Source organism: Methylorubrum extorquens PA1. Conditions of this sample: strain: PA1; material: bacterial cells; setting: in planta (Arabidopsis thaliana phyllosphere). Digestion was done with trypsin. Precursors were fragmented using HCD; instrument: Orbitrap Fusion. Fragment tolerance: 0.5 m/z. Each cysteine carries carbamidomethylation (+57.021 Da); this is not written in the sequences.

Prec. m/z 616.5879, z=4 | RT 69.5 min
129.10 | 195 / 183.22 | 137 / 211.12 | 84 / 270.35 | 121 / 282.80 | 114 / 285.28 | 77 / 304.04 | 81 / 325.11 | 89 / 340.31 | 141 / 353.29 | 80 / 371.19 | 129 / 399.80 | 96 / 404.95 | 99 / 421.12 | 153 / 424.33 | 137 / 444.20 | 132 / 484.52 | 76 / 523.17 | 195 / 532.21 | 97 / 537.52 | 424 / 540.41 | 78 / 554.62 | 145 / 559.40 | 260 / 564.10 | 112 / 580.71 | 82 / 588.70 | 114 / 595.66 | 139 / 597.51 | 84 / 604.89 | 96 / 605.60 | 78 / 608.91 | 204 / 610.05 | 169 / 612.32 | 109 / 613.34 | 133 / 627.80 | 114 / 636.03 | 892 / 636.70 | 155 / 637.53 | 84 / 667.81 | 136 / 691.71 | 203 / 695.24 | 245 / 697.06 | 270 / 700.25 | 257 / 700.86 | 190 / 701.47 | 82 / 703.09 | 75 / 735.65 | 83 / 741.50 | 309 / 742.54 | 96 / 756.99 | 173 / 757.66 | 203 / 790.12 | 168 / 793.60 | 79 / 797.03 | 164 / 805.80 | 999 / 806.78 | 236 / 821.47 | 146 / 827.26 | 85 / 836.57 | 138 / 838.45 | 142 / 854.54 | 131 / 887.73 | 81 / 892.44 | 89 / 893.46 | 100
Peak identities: 636.03 y11²⁺, 756.99 y13²⁺, 805.80 y14²⁺, 537.52 y14³⁺, 371.19 b3, 741.50 b7, 854.54 b8, 597.51 b11²⁺, 353.29 b3-H2O, 836.57 b8-H2O, 424.33 b4-H2O or y11³⁺, 742.54 b7 M+1
Best match: LKEAGIELPIEPEMVRPSAIDR (prob. 90%)
Precursor error: +0.9 ppm; Share of listed intensity explained: 34%; Observed mass: 2462.322 Da; Order taken from the database: L1-E3, A4-E7, I10-E11, P12-R22